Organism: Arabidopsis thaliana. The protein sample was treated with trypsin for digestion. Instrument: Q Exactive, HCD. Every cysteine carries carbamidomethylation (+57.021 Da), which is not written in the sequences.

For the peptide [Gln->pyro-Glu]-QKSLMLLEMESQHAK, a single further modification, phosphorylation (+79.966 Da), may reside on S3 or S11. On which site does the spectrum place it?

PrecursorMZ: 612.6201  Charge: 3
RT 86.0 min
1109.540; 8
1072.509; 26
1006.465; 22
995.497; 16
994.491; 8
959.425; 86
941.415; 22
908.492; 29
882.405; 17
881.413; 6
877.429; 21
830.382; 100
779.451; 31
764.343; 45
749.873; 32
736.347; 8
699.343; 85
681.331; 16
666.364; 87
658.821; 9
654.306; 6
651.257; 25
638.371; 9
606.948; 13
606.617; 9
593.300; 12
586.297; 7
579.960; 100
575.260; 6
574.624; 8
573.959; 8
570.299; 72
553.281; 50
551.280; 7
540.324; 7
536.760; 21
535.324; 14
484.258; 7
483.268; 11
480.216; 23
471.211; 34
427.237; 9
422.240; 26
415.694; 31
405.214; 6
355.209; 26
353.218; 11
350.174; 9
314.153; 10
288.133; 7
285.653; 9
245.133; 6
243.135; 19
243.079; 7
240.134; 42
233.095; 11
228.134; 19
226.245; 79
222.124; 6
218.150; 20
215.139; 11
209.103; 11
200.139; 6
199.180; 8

Compatible with y_6 at 699.343, y_7 at 830.382 and y_8 at 959.425: S3. Not compatible: S11. Position of the modification: S3. Written out: [Gln->pyro-Glu]-QKS[Phospho]LMLLEMESQHAK.

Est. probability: 99%
Identified fragments:
ion	m/z
y_2	218.150
y_3	355.209
y_4	483.268
y_5	570.299
y_5++	285.653
y_6	699.343
y_6++	350.174
y_7	830.382
y_7++	415.694
y_8	959.425
y_8++	480.216
y_9	1072.509
y_9++	536.760
y_10++	593.300
y_11++	658.821
b_2	240.134
b_5	651.257
b_6	764.343
b_7	877.429
b_8	1006.465
y_2-H2O	200.139
y_6-H2O	681.331
y_8-H2O	941.415
y_8-H2O++	471.211
y_13-H3PO4++	749.873
b_2-H2O	222.124
b_4-H3PO4	422.240
b_5-H3PO4	553.281
b_6-H3PO4	666.364
b_7-H3PO4	779.451
b_8-H3PO4	908.492
a_6	736.347
precursor-H3PO4+++	579.960
precursor-H2O+++	606.617
precursor-NH3+++	606.948
int(HA)	209.103
int(LE-CO)	215.139
int(LE)	243.135
int(LM)	245.133